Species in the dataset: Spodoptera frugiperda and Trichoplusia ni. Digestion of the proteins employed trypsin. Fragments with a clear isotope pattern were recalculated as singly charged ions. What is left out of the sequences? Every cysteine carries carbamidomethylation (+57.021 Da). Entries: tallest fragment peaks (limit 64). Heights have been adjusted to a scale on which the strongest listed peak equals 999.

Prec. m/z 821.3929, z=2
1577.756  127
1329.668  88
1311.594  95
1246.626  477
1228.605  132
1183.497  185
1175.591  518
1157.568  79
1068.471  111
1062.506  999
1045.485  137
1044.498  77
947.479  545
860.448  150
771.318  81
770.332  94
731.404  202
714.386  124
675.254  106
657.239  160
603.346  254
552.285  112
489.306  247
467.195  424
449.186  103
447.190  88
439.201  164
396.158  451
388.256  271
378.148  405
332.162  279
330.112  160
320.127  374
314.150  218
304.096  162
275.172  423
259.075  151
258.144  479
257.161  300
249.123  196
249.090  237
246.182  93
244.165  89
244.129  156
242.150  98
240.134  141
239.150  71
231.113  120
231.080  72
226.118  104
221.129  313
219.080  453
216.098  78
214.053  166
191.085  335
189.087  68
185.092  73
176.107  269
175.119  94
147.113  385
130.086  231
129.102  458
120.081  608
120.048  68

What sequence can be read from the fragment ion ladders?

Precursor m/z 821.3929 at 2+ works out to 1640.771 Da neutral mass.

From the C-terminus, the y series, with water plus one proton (19.018) as its origin:
y1 147.113: +128.095 = K
y2 275.172: +128.059 = Q
y3 388.256: +113.084 = L/I
y4 489.306: +101.050 = T
y5 603.346: +114.040 = N
y6 731.404: +128.058 = Q
y7 860.448: +129.044 = E
y8 947.479: +87.031 = S
y9 1062.506: +115.027 = D
y10 1175.591: +113.085 = L/I
y11 1246.626: +71.035 = A
From: last y ion; to: whole peptide (MH+); difference: 395.15 = unidentified residues

Series: b; read from: N-terminus; start: a proton (1.007):
b2 249.123: +248.116 = a gap consistent with F + T
b3 396.158: +147.035 = M(+15.99)
b4 467.195: +71.037 = A

Result: [gap 248.116]M(ox)ALDSEQNTLQK, incomplete where a mass is shown. Each L may be isoleucine.

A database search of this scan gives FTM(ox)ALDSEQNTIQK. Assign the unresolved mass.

Gap 248.116 -> FT (248.116)
Peptide mass: 1640.772 Da (calculated).

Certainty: confident
Fragment ions: 147.113 = y1, 275.172 = y2, 388.256 = y3, 489.306 = y4, 603.346 = y5, 731.404 = y6, 860.448 = y7, 947.479 = y8, 1062.506 = y9, 1175.591 = y10, 1246.626 = y11, 249.123 = b2, 396.158 = b3, 467.195 = b4, 129.102 = y1-H2O, 130.086 = y1-NH3, 257.161 = y2-H2O, 258.144 = y2-NH3, 1044.498 = y9-H2O, 1045.485 = y9-NH3, 1329.668 = y12-CH4SO, 231.113 = b2-H2O, 332.162 = b3-CH4SO, 378.148 = b3-H2O, 449.186 = b4-H2O, 221.129 = a2, 439.201 = a4, 191.085 = int. M(ox)A-CO, 216.098 = int. NT, 219.080 = int. M(ox)A, 231.080 = int. TM(ox)-H2O, 242.150 = int. IQ, 249.090 = int. TM(ox), 320.127 = int. TM(ox)A, 447.190 = int. M(ox)ALD, 120.081 = imm(F)